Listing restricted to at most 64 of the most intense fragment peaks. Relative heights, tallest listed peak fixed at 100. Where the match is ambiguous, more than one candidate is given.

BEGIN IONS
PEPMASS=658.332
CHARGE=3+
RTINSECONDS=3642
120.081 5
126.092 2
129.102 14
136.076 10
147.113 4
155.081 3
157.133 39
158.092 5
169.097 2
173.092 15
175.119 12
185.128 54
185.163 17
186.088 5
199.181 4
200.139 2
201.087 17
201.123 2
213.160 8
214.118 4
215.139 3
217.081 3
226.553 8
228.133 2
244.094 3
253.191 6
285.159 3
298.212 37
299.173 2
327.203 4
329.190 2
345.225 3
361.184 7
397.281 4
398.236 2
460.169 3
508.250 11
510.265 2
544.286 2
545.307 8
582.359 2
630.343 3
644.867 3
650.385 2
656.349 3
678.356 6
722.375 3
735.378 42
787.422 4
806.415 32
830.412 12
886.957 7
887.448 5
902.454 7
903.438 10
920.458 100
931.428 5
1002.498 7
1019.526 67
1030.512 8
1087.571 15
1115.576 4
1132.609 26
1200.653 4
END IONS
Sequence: AEISEDQIGKDEIAELGR
Match probability: 0.50
Alternatives: AEISEDQLGKDEIAELGR 0.50
Peaks accounted for (best match):
- y1-NH3, 158.092
- a2, 173.092
- y1, 175.119
- b2, 201.087
- y3, 345.225
- y10++, 544.286
- y5, 545.307
- y12-NH3++, 656.349
- y13++, 722.375
- y7, 787.422
- y15++, 830.412
- y16++, 886.957
- y8, 902.454
- y10, 1087.571
- y11, 1200.653

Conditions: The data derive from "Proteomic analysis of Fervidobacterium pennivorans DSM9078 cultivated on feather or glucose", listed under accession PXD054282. Source organism: Fervidobacterium pennivorans DSM 9078. Recorded for this sample: strain: DSM 9078; genome: CP003260. The sample was digested using trypsin. Measured on Orbitrap Exploris 480.